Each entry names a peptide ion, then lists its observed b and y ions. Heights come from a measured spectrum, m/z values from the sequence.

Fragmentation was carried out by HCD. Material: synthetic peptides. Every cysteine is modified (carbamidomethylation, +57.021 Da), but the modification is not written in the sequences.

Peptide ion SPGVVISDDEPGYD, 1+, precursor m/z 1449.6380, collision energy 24
341.182|20 "b4+"
440.250|70 "b5+"
451.182|170 "y4+"
553.334|160 "b6+"
580.225|20 "y5+"
640.366|60 "b7+"
755.393|100 "b8+"
870.420|170 "b9+"
897.311|120 "y8+"
999.463|999 "b10+"
1010.395|110 "y9+"
1096.516|30 "b11+"
1109.463|50 "y10+"
1153.537|40 "b12+"
1265.553|80 "y12+"
1316.600|240 "b13+"

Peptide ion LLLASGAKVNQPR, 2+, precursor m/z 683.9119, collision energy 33
175.119|40 "y1+"
227.175|999 "b2+"
272.172|140 "y2+"
340.259|310 "b3+"
371.222|40 "y6++"
400.230|70 "y3+"
406.741|30 "y7++"
411.297|70 "b4+"
435.251|70 "y8++"
478.767|360 "y9++"
498.329|10 "b5+"
514.273|609 "y4+"
555.350|20 "b6+"
570.828|889 "y11++"
613.342|290 "y5+"
626.387|20 "b7+"
627.370|290 "y12++"
741.437|240 "y6+"
754.482|10 "b8+"
812.474|150 "y7+"
853.551|30 "b9+"
869.495|440 "y8+"
956.527|709 "y9+"
967.594|10 "b10+"
1027.564|589 "y10+"
1095.652|20 "b11+"
1140.648|330 "y11+"
1253.732|10 "y12+"

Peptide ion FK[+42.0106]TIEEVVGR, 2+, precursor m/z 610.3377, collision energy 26
232.140|80 "y2+"
318.181|470 "b2+"
331.209|60 "y3+"
401.227|40 "y7++"
419.229|160 "b3+"
430.277|50 "y4+"
532.313|20 "b4+"
536.803|100 "y9++"
559.320|90 "y5+"
661.356|20 "b5+"
688.362|210 "y6+"
790.398|10 "b6+"
801.446|240 "y7+"
889.467|10 "b7+"
902.494|999 "y8+"
1072.600|20 "y9+"

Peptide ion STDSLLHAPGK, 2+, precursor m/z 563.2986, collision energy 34
147.113|120 "y1+"
189.087|330 "b2+"
204.134|180 "y2+"
255.145|10 "y5++"
301.187|999 "y3+"
304.114|130 "b3+"
311.687|30 "y6++"
368.229|20 "y7++"
372.224|509 "y4+"
391.146|150 "b4+"
411.745|120 "y8++"
469.259|150 "y9++"
504.230|70 "b5+"
509.283|390 "y5+"
519.783|160 "y10++"
617.314|50 "b6+"
622.367|360 "y6+"
735.451|150 "y7+"
754.373|140 "b7+"
822.483|230 "y8+"
825.410|190 "b8+"
922.463|10 "b9+"
937.510|460 "y9+"
979.484|30 "b10+"
1038.558|10 "y10+"